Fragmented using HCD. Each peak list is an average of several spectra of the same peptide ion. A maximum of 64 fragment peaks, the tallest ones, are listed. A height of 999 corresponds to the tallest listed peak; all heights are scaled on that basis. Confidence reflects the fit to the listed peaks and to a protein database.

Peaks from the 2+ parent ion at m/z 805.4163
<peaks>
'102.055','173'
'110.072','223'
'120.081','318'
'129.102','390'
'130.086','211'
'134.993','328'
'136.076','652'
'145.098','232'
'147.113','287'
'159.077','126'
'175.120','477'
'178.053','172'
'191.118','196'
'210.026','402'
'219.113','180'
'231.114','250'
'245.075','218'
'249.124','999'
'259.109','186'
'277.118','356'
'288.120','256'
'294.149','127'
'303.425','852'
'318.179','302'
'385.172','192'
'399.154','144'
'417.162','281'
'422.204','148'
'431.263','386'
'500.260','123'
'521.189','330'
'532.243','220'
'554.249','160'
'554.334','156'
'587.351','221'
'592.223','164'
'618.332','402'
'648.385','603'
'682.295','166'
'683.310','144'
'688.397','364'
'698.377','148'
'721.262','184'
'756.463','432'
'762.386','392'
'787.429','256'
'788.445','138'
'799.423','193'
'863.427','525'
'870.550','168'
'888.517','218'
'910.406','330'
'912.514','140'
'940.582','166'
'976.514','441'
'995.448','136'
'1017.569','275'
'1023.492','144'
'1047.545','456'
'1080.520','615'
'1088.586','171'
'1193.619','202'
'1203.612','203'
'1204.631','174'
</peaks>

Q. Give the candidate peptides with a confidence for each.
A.
#1 AFGSSLALTGSPVGAM(ox)K	99%

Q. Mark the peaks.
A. 147.11 y1, 294.15 y2, 422.20 y4, 618.33 y6, 762.39 y8, 863.43 y9, 976.51 y10, 1047.55 y11, 219.11 b2, 129.10 y1-H2O, 130.09 y1-NH3, 277.12 y2-NH3, 554.33 y6-CH4SO, 698.38 y8-CH4SO, 799.42 y9-CH4SO, 912.51 y10-CH4SO, 191.12 a2, 120.08 imm F

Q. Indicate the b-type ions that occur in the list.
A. b2.

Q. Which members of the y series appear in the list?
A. y1, y2, y4, y6, y8, y9, y10 and y11.